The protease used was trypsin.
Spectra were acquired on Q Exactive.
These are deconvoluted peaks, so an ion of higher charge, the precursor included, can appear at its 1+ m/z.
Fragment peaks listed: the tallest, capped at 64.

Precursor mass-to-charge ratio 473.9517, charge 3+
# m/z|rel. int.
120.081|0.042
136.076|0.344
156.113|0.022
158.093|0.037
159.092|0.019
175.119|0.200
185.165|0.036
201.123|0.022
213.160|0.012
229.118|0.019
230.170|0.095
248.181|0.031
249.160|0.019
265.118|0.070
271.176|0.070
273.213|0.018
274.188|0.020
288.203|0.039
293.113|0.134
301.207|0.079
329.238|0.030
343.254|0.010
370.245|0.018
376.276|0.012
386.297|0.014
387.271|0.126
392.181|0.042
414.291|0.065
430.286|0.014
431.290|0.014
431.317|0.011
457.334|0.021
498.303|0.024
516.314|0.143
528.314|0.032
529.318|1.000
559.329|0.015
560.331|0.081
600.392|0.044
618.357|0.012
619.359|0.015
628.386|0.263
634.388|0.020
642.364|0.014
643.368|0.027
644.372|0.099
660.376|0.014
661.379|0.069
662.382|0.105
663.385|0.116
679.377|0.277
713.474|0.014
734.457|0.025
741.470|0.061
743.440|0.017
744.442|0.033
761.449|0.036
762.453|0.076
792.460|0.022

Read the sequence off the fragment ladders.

Precursor: m/z 473.9517; charge: 3+; neutral mass: 1418.833 Da.

y series, C-terminal residue first, counted from water plus a proton (19.018):
y1 175.119: +156.101 = R
y2 288.203: +113.084 = L/I
y3 387.271: +99.068 = V
y4 516.314: +129.043 = E
y5 679.377: +163.063 = Y
y6 792.460: +113.083 = L/I
Mass difference, last y ion to MH+: 627.38 = a gap of unknown composition

b series, read from the N-terminus, beginning at a proton (1.007):
b1 301.207: +300.200 = A with the terminal +229.16
b2 414.291: +113.084 = L/I
b3 529.318: +115.027 = D
b4 628.386: +99.068 = V
b5 741.470: +113.084 = L/I

The peptide (tmt)-ALDVLYEVIR is the match, with a theoretical mass of 1418.834 Da. The masses do not tell L from I, so that choice is not read from the ladders.

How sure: 99%
Fragment annotation: 136.076 -> immonium Y | 158.093 -> y1-NH3 | 175.119 -> y1 | 185.165 -> internal VL-CO | 201.123 -> internal LD-CO | 213.160 -> internal VL | 229.118 -> internal LD | 230.170 -> whole tag | 265.118 -> internal YE-CO | 271.176 -> y2-NH3 | 273.213 -> a1 | 288.203 -> y2 | 293.113 -> internal YE | 301.207 -> b1 | 370.245 -> y3-NH3 | 386.297 -> a2 | 387.271 -> y3 | 392.181 -> internal YEV | 414.291 -> b2 | 498.303 -> y4-H2O | 516.314 -> y4 | 529.318 -> b3 | 600.392 -> a4 | 628.386 -> b4 | 679.377 -> y5 | 713.474 -> a5 | 741.470 -> b5 | 792.460 -> y6